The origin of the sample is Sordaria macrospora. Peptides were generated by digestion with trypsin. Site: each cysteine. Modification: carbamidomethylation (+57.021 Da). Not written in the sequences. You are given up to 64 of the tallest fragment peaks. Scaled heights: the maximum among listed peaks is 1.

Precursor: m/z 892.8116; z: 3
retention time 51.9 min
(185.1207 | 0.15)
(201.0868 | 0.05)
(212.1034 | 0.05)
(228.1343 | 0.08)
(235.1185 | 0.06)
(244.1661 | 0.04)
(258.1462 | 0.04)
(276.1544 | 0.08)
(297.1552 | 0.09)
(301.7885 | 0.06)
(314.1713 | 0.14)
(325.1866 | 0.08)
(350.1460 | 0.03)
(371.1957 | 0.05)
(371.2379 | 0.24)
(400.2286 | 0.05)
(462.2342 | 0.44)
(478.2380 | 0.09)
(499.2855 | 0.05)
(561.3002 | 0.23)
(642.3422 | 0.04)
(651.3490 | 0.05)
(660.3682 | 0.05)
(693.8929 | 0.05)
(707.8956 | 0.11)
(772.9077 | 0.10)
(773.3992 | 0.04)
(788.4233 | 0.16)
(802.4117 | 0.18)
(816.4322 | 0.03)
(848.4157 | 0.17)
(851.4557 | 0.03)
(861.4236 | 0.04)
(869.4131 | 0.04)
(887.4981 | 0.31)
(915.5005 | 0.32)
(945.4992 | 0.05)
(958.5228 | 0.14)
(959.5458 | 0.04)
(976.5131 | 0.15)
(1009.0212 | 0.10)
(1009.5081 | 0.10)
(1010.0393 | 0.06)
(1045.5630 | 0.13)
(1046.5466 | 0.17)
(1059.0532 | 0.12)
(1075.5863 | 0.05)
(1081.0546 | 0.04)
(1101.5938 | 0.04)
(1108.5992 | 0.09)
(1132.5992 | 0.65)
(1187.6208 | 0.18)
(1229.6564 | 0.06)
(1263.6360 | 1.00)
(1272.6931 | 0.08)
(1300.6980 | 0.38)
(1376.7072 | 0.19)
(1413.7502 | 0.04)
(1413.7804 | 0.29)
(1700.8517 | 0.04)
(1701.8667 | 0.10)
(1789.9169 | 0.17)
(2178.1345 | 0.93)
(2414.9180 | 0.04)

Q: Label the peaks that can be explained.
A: 201.0868 (int. AE), 212.1034 (int. PN), 228.1343 (int. NL), 235.1185 (int. PH), 258.1462 (y2-H2O), 276.1544 (y2), 314.1713 (b3), 325.1866 (int. PNL), 350.1460 (int. PHD), 371.1957 (b4), 462.2342 (y3), 478.2380 (int. KPHD), 499.2855 (b5), 561.3002 (y4), 642.3422 (b12-NH3^2+), 660.3682 (y5), 772.9077 (b14^2+), 788.4233 (y6), 816.4322 (b15^2+), 848.4157 (b8), 887.4981 (y7), 958.5228 (y8), 976.5131 (b9), 1009.0212 (b19^2+), 1045.5630 (y9), 1081.0546 (y19-NH3^2+), 1132.5992 (y10), 1187.6208 (b11), 1263.6360 (y11), 1272.6931 (a12), 1300.6980 (b12), 1376.7072 (y12), 1413.7804 (b13), 1700.8517 (b16-H2O), 1701.8667 (b16-NH3), 1789.9169 (b17), 2178.1345 (y19)

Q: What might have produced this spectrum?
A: IAEGKPHDKPNLIMSSAVQVVWEK 0.99